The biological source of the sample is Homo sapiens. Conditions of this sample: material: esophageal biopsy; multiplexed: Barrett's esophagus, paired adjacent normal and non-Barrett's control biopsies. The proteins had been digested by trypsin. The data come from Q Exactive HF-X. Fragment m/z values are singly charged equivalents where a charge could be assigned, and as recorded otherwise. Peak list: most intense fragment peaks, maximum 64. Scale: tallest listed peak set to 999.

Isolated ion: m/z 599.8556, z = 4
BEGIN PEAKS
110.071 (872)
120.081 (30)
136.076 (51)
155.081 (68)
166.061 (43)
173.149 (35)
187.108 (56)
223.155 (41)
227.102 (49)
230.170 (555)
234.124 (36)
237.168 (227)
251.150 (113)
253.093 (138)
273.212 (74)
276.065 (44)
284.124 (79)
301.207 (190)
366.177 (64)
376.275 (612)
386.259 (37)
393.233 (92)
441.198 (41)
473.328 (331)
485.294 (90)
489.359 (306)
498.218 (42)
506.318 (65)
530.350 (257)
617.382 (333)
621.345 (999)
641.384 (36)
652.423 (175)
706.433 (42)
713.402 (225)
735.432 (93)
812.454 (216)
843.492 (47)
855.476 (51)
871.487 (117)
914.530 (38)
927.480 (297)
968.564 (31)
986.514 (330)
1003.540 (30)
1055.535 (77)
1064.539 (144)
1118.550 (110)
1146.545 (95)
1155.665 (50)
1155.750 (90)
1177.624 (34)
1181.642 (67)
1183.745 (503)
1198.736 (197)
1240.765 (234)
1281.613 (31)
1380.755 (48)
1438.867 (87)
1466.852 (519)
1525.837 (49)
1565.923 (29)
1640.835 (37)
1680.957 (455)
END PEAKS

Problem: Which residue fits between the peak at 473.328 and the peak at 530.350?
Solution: Observed 57.022, residue mass 57.021, matched to glycine (G).

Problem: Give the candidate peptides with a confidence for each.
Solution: [TMT6plex]-APSLDIK[TMT6plex]GPEVDVSGPK[TMT6plex]
P(correct): 0.99

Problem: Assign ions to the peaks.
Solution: 376.275: y1, 230.170: intact tag, 1466.852: b10, 1183.745: b7, 1680.957: b12, 617.382: y4, 473.328: y2, 530.350: y3, 1240.765: b8, 237.168: y2²⁺, 713.402: b5, 301.207: b1, 485.294: b3, 1155.750: a7, 1438.867: a10, 284.124: internal-GPE, 273.212: a1, 441.198: internal-PEVD, 641.384: internal-K[TMT6plex]GPE, 1565.923: b11

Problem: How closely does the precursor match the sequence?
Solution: The expected m/z is 599.8556, making the error +0.1 ppm.

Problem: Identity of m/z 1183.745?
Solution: That's b7 at m/z 1183.745, in other words the first 7 residues (APSLDIK), charge 1+.

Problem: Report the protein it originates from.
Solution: Neuroblast differentiation-associated protein AHNAK (AHNAK, Q09666), residues 3324 to 3340.

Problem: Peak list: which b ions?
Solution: b1, b3, b5, b7, b8, b10, b11 and b12.